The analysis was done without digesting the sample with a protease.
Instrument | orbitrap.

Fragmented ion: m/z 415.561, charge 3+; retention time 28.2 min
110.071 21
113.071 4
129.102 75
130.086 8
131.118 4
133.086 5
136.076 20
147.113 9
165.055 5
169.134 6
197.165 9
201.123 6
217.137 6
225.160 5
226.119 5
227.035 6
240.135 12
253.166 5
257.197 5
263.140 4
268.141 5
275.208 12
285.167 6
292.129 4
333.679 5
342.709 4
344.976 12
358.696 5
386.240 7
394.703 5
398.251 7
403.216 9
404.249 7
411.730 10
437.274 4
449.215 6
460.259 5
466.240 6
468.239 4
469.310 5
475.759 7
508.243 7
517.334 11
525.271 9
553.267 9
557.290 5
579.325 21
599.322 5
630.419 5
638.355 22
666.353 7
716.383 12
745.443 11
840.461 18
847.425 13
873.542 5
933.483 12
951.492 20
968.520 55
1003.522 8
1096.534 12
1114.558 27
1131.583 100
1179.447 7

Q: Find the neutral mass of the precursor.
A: Mass (neutral) 1243.661 Da, computed as (m/z − 1.00728) × 3.

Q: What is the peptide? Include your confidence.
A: IQRMHLRQY - 0.99

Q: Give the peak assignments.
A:
1131.583 y(8)
1114.558 y(8)-NH3
638.355 a(5)
579.325 y(4)
110.071 imm(H)
136.076 imm(Y)
847.425 y(6)
716.383 y(5)
553.267 internal-QRMH
1003.522 y(7)
398.251 b(3)
666.353 b(5)
466.240 y(3)
449.215 y(3)-NH3
358.696 y(5)²⁺
333.679 b(5)²⁺
292.129 y(2)-H2O
Likely co-fragmented peptide: KIMKDILEKK (3+, m/z 415.92): y(1) 147.113, y(2) 275.208, y(3) 404.249, y(4) 517.334, y(5) 630.419, y(6) 745.443, y(7) 873.542